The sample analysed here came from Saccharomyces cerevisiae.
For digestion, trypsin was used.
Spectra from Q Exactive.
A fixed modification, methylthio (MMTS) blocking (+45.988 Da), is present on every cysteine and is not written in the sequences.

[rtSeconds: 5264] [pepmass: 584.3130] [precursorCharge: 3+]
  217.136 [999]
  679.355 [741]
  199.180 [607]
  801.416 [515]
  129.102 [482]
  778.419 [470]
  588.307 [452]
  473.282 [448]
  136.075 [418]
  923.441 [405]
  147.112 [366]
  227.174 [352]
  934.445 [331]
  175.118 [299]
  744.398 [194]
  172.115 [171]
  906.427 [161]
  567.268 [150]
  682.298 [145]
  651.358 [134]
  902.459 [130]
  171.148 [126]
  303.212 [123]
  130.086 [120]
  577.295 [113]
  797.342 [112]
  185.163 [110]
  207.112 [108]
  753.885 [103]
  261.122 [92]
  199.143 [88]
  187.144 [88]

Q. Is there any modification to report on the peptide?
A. None to report.

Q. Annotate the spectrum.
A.
| m/z | ion |
|---|---|
| 175.118 | y1 +R |
| 473.282 | y4 +NAI |
| 588.307 | y5 +D |
| 744.398 | y7 +GV |
| 801.416 | y8 +G |
| 902.459 | y9 +T |
| 679.355 | b5 |
| 778.419 | b6 +V |
| 651.358 | a5 |
| 171.148 | internal VV-CO |
| 199.143 | internal VV |
| 261.122 | internal PY |
| 136.075 | Imm-Y |

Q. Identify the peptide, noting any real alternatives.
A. YRPYVVATGGVDNAIR
Estimated probability: 0.99
Could also be: none close

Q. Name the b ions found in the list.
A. b5 and b6.

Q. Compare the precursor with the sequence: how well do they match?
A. The theoretical m/z is 584.3127, which gives an error of +0.5 ppm.

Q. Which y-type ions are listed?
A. y1, y4, y5, y7, y8 and y9.

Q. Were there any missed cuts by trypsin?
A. No missed sites.